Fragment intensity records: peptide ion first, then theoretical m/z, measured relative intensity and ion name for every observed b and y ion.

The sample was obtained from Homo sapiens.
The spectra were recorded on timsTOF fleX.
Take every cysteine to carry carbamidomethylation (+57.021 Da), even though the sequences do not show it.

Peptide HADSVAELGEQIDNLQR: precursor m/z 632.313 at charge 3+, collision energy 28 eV
209.103 3 b2
291.138 2 b6++
303.178 8 y2
324.130 2 b3
355.659 16 b7++
379.711 3 y6++
411.162 10 b4
412.201 9 b8++
416.262 7 y3
440.712 17 b9++
443.741 9 y7++
505.233 10 b10++
508.262 4 y8++
510.231 16 b5
530.305 20 y4
536.773 6 y9++
569.262 7 b11++
581.268 37 b6
593.315 16 y10++
625.804 13 b12++
645.331 75 y5
657.836 4 y11++
683.318 4 b13++
693.355 3 y12++
710.310 100 b7
740.339 4 b14++
742.889 1 y13++
758.416 53 y6
796.881 4 b15++
823.394 34 b8
860.910 3 b16++
879.437 4 y16++
880.416 26 b9
886.474 40 y7
1009.458 14 b10
1015.517 10 y8
1072.538 26 y9
1137.517 10 b11
1185.622 2 y10
1250.601 1 b12
1314.665 1 y11
1365.628 2 b13
1479.671 1 b14

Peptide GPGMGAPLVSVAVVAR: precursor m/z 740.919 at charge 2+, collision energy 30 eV
343.143 68 b4
400.165 44 b5
444.293 75 y4
471.202 100 b6
515.330 9 y5
568.255 89 b7
614.398 55 y6
681.339 38 b8
701.430 69 y7
780.407 61 b9
800.499 69 y8
913.583 69 y9
1010.636 47 y10
1037.545 20 b12
1081.673 66 y11
1136.613 9 b13
1138.694 52 y12
1326.756 9 y14

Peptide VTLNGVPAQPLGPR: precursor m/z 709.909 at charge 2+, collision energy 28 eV
329.193 37 y3
428.250 34 b4
485.272 41 b5
539.330 7 y5
584.340 49 b6
667.389 33 y6
681.393 7 b7
752.430 30 b8
835.478 100 y8
880.489 14 b9
934.547 57 y9
991.568 29 y10
1105.611 5 y11

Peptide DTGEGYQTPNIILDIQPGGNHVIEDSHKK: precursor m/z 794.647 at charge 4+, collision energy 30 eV
460.167 13 b5
623.231 20 b6
709.363 26 y13++
751.289 22 b7
773.392 62 y14++
829.934 42 y15++
852.337 33 b8
887.448 54 y16++
943.990 100 y17++
1000.532 43 y18++
1057.074 15 y19++
1063.433 15 b10
1176.517 13 b11
1213.145 38 y22++
1289.601 5 b12
1402.685 5 b13

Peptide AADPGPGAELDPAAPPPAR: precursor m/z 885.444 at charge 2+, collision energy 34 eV
258.108 56 b3
412.183 58 b5
440.262 92 y4
509.235 36 b6
537.314 73 y5
608.352 93 y6
637.294 35 b8
766.337 100 b9
776.441 57 y8
879.421 35 b10
891.468 6 y9
994.448 42 b11
1004.552 48 y10
1133.595 22 y11
1233.575 15 b14

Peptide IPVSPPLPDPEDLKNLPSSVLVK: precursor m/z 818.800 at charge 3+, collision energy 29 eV
397.245 94 b4
494.297 46 b5
729.451 18 y7
769.943 100 y14++
916.514 59 b9
1029.578 39 y19++
1154.644 62 b22++
1257.636 41 b12

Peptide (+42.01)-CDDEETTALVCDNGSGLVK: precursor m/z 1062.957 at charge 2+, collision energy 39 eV
433.102 55 b3
503.319 25 y5
560.340 80 y6
562.145 100 b4
674.383 59 y7
691.188 73 b5
789.410 67 y8
792.235 81 b6
893.283 55 b7
949.441 64 y9
964.320 58 b8
1048.509 57 y10
1077.404 44 b9
1161.593 51 y11
1176.473 75 b10
1232.630 13 y12
1333.678 47 y13

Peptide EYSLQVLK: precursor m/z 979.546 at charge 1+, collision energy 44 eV
487.324 95 y4
600.408 11 y5
621.288 46 b5
687.440 100 y6
720.356 88 b6
833.440 46 b7

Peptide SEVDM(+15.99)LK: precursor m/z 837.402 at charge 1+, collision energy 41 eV
407.232 100 y3
431.177 74 b4
522.259 78 y4
578.213 81 b5
621.328 82 y5
691.297 11 b6

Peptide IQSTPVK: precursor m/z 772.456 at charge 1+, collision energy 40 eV
343.234 81 y3
430.230 42 b4
444.282 100 y4
527.282 43 b5
531.314 96 y5
626.351 64 b6
659.372 32 y6

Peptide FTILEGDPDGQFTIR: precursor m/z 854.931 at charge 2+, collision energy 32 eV
249.123 22 b2
362.207 26 b3
389.251 34 y3
475.292 70 b4
536.319 38 y4
604.334 35 b5
661.356 50 b6
721.399 27 y6
776.383 100 b7
836.426 28 y7
873.435 21 b8
933.479 34 y8
988.462 45 b9
1045.484 11 b10
1048.506 22 y9
1105.527 29 y10
1234.570 18 y11
1347.654 22 y12
1421.658 25 b13

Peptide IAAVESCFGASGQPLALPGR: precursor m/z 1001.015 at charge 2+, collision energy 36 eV
329.193 100 y3
442.277 43 y4
484.277 38 b5
513.314 70 y5
571.309 28 b6
626.398 52 y6
723.451 25 y7
731.339 36 b7
878.408 64 b8
908.531 36 y9
935.429 11 b9
995.563 39 y10
1006.466 34 b10
1066.600 30 y11
1093.498 28 b11
1123.622 36 y12
1278.578 52 b13
1559.752 17 b16
1672.836 7 b17

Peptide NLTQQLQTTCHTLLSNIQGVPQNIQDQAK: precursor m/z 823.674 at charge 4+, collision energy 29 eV
228.134 4 b2
329.182 26 b3
457.241 33 b4
461.235 50 y4
521.270 100 y9++
570.804 50 y10++
589.294 10 y5
599.315 22 y11++
663.344 56 y12++
702.378 31 y6
816.421 5 y7
820.424 39 y15++
826.442 5 b7
927.462 46 b16++
944.480 17 y8
984.004 27 b17++
1041.532 76 y9
1048.034 15 b18++
1076.544 37 b19++
1126.079 61 b20++
1197.622 11 y11
1539.758 32 b13
1639.840 12 y15